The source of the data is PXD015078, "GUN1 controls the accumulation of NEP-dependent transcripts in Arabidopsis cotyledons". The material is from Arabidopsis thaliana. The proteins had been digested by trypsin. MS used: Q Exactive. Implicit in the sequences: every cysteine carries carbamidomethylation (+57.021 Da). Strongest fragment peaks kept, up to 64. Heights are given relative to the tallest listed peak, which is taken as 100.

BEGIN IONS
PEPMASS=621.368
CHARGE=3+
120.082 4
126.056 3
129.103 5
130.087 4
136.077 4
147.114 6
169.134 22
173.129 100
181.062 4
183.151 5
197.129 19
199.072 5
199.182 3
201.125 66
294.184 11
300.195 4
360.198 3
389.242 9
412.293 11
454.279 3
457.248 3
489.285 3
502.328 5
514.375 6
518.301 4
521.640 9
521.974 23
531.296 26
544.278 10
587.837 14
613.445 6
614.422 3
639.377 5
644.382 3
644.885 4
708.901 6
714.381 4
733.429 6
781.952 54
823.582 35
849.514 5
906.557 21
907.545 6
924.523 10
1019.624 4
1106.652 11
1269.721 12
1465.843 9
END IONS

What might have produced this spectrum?
SIVPPVYSIGPLHLLEK
Assignment confidence: near certain

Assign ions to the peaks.
y1 147.114
y3 389.242
y4 502.328
y5 639.377
y7 849.514
y8 906.557
y9 1019.624
y10 1106.652
y11 1269.721
y13 1465.843
y13(2+) 733.429
y14(2+) 781.952
y14(3+) 521.640
b2 201.125
b3 300.195
y1-18 129.103
y1-17 130.087
a2 173.129
int(VP-28) 169.134
int(VP) 197.129
int(VPP) 294.184
int(PPVY) 457.248
int(PPVYS) 544.278
Y immonium 136.077